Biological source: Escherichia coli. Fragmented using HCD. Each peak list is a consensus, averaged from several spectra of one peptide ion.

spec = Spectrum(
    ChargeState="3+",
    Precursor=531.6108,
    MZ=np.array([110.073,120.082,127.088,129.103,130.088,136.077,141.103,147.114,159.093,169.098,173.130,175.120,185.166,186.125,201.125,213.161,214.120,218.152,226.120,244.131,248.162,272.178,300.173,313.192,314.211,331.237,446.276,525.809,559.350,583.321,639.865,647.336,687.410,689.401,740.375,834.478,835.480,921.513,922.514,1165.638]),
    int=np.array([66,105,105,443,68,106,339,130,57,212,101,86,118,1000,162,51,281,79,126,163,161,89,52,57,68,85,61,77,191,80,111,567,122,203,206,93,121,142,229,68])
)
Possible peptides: {"LWYERDNGIASIR": "fairly confident"}
Mods: none
Formula: C71H109N21O21
Explained intensity: 19%
Peaks accounted for:
* 136.077 = Y immonium
* 159.093 = W immonium
* 175.120 = y1
* 272.178 = a2
* 300.173 = b2
* 446.276 = y4
* 647.336 = y11++
* 740.375 = y12++